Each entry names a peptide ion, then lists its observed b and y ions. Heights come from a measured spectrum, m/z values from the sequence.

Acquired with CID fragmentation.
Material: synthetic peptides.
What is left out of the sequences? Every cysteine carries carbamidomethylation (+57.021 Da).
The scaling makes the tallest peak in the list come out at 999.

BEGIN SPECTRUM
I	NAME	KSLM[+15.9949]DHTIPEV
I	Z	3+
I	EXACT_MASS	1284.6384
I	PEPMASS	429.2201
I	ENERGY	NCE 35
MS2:
• 165.113 2 b3²⁺
• 216.134 3 b2
• 247.129 11 y2
• 296.144 4 b5²⁺
• 329.218 10 b3
• 344.182 68 y3
• 364.673 10 b6²⁺
• 415.197 29 b7²⁺
• 457.266 22 y4
• 471.739 190 b8²⁺
• 476.254 4 b4
• 520.266 62 b9²⁺
• 535.763 6 y9²⁺
• 558.313 12 y5
• 579.279 30 y10²⁺
• 584.787 999 b10²⁺
• 591.281 8 b5
• 695.372 2 y6
• 728.340 4 b6
• 810.399 1 y7
• 829.387 1 b7
• 942.471 15 b8
• 957.435 1 y8
• 1039.524 1 b9
END SPECTRUM

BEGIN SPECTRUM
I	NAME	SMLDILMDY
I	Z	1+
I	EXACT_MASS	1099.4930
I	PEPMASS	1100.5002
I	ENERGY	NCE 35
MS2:
• 332.164 13 b3
• 428.149 24 y3
• 447.191 97 b4
• 541.233 85 y4
• 560.275 311 b5
• 654.317 74 y5
• 673.359 619 b6
• 769.344 31 y6
• 804.399 633 b7
• 882.428 60 y7
• 919.426 999 b8
• 1013.468 7 y8
END SPECTRUM

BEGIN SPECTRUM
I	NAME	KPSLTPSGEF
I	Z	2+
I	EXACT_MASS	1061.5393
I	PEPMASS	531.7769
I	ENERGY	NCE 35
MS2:
• 166.086 251 y1
• 226.155 84 b2
• 295.129 26 y2
• 313.187 9 b3
• 352.150 30 y3
• 356.205 1 b7²⁺
• 384.716 6 b8²⁺
• 426.271 462 b4
• 439.182 29 y4
• 449.237 492 b9²⁺
• 527.319 66 b5
• 536.235 14 y5
• 624.372 18 b6
• 637.283 419 y6
• 711.404 148 b7
• 750.367 15 y7
• 768.425 145 b8
• 837.399 28 y8
• 897.468 999 b9
• 934.452 3 y9
END SPECTRUM

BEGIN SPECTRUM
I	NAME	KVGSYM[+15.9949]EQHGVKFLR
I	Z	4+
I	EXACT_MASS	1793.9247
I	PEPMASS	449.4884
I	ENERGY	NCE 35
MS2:
• 143.100 3 b3²⁺
• 175.119 80 y1
• 218.139 53 y3²⁺
• 221.483 1 y5³⁺
• 228.171 21 b2
• 240.490 20 y6³⁺
• 268.147 14 b5²⁺
• 282.187 33 y4²⁺
• 285.192 25 b3
• 286.177 5 y7³⁺
• 288.203 76 y2
• 328.863 29 y8³⁺
• 331.721 10 y5²⁺
• 341.665 64 b6²⁺
• 359.499 32 b9³⁺
• 360.232 66 y6²⁺
• 371.877 59 y9³⁺
• 372.224 59 b4
• 406.186 55 b7²⁺
• 420.889 359 y10³⁺
• 428.761 145 y7²⁺
• 435.271 325 y3
• 454.227 26 b12³⁺
• 470.216 15 b8²⁺
• 475.243 92 y11³⁺
• 492.791 157 y8²⁺
• 503.250 36 b13³⁺
• 504.254 74 y12³⁺
• 523.261 670 y13³⁺
• 535.287 301 b5
• 538.745 43 b9²⁺
• 540.945 21 b14³⁺
• 556.284 999 y14³⁺
• 557.312 946 y9²⁺
• 563.366 37 y4
• 567.256 49 b10²⁺
• 616.790 107 b11²⁺
• 630.830 258 y10²⁺
• 680.838 54 b12²⁺
• 682.323 30 b6
• 712.361 36 y11²⁺
• 719.456 20 y6
• 755.877 33 y12²⁺
• 784.388 59 y13²⁺
• 811.365 23 b7
• 856.515 6 y7
• 939.424 4 b8
• 984.574 2 y8
• 1133.504 2 b10
END SPECTRUM

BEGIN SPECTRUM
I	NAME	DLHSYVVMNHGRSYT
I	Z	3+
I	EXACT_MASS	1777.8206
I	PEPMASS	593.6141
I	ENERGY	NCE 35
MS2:
• 227.108 2 b4²⁺
• 229.118 19 b2
• 283.129 8 y2
• 308.640 1 b5²⁺
• 358.174 9 b6²⁺
• 360.675 143 y6²⁺
• 366.177 283 b3
• 417.696 106 y7²⁺
• 453.209 88 b4
• 473.229 14 b8²⁺
• 483.217 122 y8²⁺
• 526.262 40 y4
• 530.250 22 b9²⁺
• 532.751 126 y9²⁺
• 582.285 884 y10²⁺
• 583.283 285 y5
• 616.273 32 b5
• 627.290 15 b11²⁺
• 663.817 368 y11²⁺
• 705.341 27 b12²⁺
• 707.333 999 y12²⁺
• 715.341 115 b6
• 720.342 198 y6
• 748.857 30 b13²⁺
• 775.862 599 y13²⁺
• 814.409 167 b7
• 830.388 58 b14²⁺
• 832.404 22 y14²⁺
• 834.385 130 y7
• 945.450 56 b8
• 965.426 91 y8
• 1059.493 59 b9
• 1064.494 26 y9
• 1163.563 5 y10
END SPECTRUM

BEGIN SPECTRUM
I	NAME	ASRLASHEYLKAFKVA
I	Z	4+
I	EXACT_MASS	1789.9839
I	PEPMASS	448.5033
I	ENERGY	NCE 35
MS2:
• 158.092 1 b3²⁺
• 159.076 2 b2
• 159.113 2 y3²⁺
• 189.123 32 y2
• 214.634 4 b4²⁺
• 232.647 4 y4²⁺
• 250.153 9 b5²⁺
• 259.506 4 y7³⁺
• 268.166 118 y5²⁺
• 284.816 16 b8³⁺
• 293.669 11 b6²⁺
• 315.178 18 b3
• 317.218 58 y3
• 332.213 44 y6²⁺
• 339.170 89 b9³⁺
• 362.198 147 b7²⁺
• 388.755 15 y7²⁺
• 419.563 276 b11³⁺
• 426.720 621 b8²⁺
• 428.262 114 b4
• 431.571 388 y11³⁺
• 443.242 1 b12³⁺
• 455.250 11 y12³⁺
• 464.287 109 y4
• 470.287 84 y8²⁺
• 492.265 23 b13³⁺
• 499.299 145 b5
• 535.324 999 y5
• 544.979 70 y14³⁺
• 564.793 272 b10²⁺
• 573.990 216 y15³⁺
• 586.331 97 b6
• 603.338 147 y10²⁺
• 628.841 127 b11²⁺
• 646.854 95 y11²⁺
• 663.419 30 y6
• 664.359 30 b12²⁺
• 682.372 12 y12²⁺
• 723.390 34 b7
• 737.894 42 b13²⁺
• 738.914 16 y13²⁺
• 776.503 9 y7
• 801.941 16 b14²⁺
• 851.475 8 b15²⁺
• 852.432 15 b8
• 860.481 1 y15²⁺
• 939.566 6 y8
• 1015.496 13 b9
• 1068.609 2 y9
• 1128.580 13 b10
END SPECTRUM

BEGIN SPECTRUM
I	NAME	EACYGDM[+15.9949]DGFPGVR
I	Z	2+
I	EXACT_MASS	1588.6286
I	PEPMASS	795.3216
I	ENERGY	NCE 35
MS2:
• 274.187 7 y2
• 331.209 24 y3
• 361.118 44 b3
• 374.193 1 y7²⁺
• 428.262 999 y4
• 505.224 1 y9²⁺
• 524.181 17 b4
• 533.735 1 y10²⁺
• 575.330 71 y5
• 581.202 10 b5
• 615.266 68 y11²⁺
• 632.352 117 y6
• 695.282 188 y12²⁺
• 696.229 174 b6
• 730.800 8 y13²⁺
• 747.378 81 y7
• 843.265 18 b7
• 894.414 69 y8
• 958.292 39 b8
• 1009.441 64 y9
• 1015.313 24 b9
• 1066.462 273 y10
• 1162.382 330 b10
• 1229.526 132 y11
• 1259.434 7 b11
• 1316.456 3 b12
• 1389.556 6 y12
• 1415.524 40 b13
• 1460.593 1 y13
END SPECTRUM

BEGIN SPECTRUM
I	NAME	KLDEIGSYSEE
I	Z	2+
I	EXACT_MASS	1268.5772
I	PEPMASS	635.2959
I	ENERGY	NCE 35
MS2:
• 242.186 18 b2
• 277.103 71 y2
• 300.174 2 b5²⁺
• 357.213 50 b3
• 364.135 185 y3
• 453.732 6 b8²⁺
• 486.256 198 b4
• 497.248 35 b9²⁺
• 527.198 279 y4
• 561.769 163 b10²⁺
• 599.340 999 b5
• 614.230 87 y5
• 656.361 140 b6
• 671.252 707 y6
• 743.393 410 b7
• 784.336 276 y7
• 906.457 641 b8
• 913.379 55 y8
• 993.489 377 b9
• 1028.406 49 y9
• 1122.531 597 b10
• 1141.490 17 y10
END SPECTRUM

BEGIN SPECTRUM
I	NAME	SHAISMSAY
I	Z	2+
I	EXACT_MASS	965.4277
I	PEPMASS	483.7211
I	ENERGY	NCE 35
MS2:
• 182.081 545 y1
• 225.098 7 b2
• 253.118 130 y2
• 296.135 31 b3
• 314.150 1 b6²⁺
• 340.150 80 y3
• 357.666 9 b7²⁺
• 393.184 184 b8²⁺
• 409.219 124 b4
• 440.205 5 y8²⁺
• 471.191 23 y4
• 496.251 30 b5
• 558.223 97 y5
• 627.292 115 b6
• 671.307 9 y6
• 714.324 161 b7
• 742.344 3 y7
• 785.361 999 b8
END SPECTRUM

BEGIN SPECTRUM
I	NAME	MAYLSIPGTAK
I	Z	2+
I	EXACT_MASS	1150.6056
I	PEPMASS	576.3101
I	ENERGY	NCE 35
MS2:
• 203.085 84 b2
• 218.150 12 y2
• 237.140 1 y5²⁺
• 293.682 5 y6²⁺
• 319.198 6 y3
• 366.148 393 b3
• 376.219 19 y4
• 473.272 571 y5
• 475.271 245 y9²⁺
• 479.232 321 b4
• 510.790 18 y10²⁺
• 566.264 151 b5
• 586.356 232 y6
• 673.388 999 y7
• 679.348 155 b6
• 776.401 9 b7
• 786.472 375 y8
• 833.423 3 b8
• 934.470 20 b9
• 949.535 373 y9
• 1005.507 130 b10
• 1020.572 46 y10
END SPECTRUM

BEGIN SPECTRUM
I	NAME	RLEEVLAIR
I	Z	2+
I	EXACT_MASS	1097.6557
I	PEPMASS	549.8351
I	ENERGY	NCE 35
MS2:
• 175.119 347 y1
• 264.642 3 b4²⁺
• 270.192 83 b2
• 286.200 1 y5²⁺
• 288.203 47 y2
• 314.177 8 b5²⁺
• 359.240 63 y3
• 399.235 282 b3
• 406.237 36 b7²⁺
• 415.243 1 y7²⁺
• 471.785 7 y8²⁺
• 472.324 97 y4
• 528.278 444 b4
• 571.393 530 y5
• 627.346 229 b5
• 700.435 494 y6
• 740.430 406 b6
• 811.467 999 b7
• 829.478 352 y7
• 924.551 732 b8
• 942.562 458 y8
END SPECTRUM

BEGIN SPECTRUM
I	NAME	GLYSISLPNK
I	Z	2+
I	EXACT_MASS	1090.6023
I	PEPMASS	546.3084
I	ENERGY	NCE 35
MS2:
• 171.113 30 b2
• 261.156 33 y2
• 334.176 92 b3
• 336.208 6 y6²⁺
• 358.208 395 y3
• 421.208 159 b4
• 461.256 505 y8²⁺
• 471.293 230 y4
• 517.798 404 y9²⁺
• 534.292 637 b5
• 558.325 999 y5
• 621.324 107 b6
• 671.409 301 y6
• 734.408 117 b7
• 758.441 286 y7
• 831.461 34 b8
• 921.504 111 y8
• 945.504 99 b9
• 1034.588 2 y9
END SPECTRUM

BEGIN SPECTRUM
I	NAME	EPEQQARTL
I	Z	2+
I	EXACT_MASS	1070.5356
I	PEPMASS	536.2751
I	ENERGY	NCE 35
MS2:
• 227.103 2 b2
• 233.150 556 y2
• 294.677 7 y5²⁺
• 356.145 30 b3
• 358.706 68 y6²⁺
• 389.251 999 y3
• 420.204 11 b7²⁺
• 423.227 92 y7²⁺
• 460.288 740 y4
• 470.728 122 b8²⁺
• 471.754 42 y8²⁺
• 484.204 22 b4
• 588.346 329 y5
• 612.262 11 b5
• 683.299 19 b6
• 716.405 99 y6
• 839.401 33 b7
• 845.448 22 y7
• 940.448 5 b8
END SPECTRUM

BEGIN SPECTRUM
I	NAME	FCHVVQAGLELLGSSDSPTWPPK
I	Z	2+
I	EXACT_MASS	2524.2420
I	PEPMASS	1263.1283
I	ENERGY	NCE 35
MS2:
• 445.165 82 b3
• 527.298 133 y4
• 544.234 195 b4
• 628.345 39 y5
• 643.302 180 b5
• 725.398 144 y6
• 771.361 205 b6
• 799.903 36 b15²⁺
• 812.430 512 y7
• 813.922 93 y15²⁺
• 842.398 209 b7
• 842.433 209 y16²⁺
• 899.419 162 b8
• 927.457 167 y8
• 999.983 22 b19²⁺
• 1012.503 244 b9
• 1014.489 208 y9
• 1093.023 16 b20²⁺
• 1101.521 206 y10
• 1141.546 331 b10
• 1141.549 331 b21²⁺
• 1158.543 999 y11
• 1190.076 27 b22²⁺
• 1254.630 214 b11
• 1367.714 818 b12
• 1384.711 459 y13
• 1424.735 232 b13
• 1511.767 133 b14
• 1513.753 213 y14
• 1598.800 25 b15
• 1626.837 165 y15
• 1683.859 423 y16
• 1713.827 231 b16
• 1882.954 253 y18
• 1982.023 257 y19
• 1998.959 52 b19
END SPECTRUM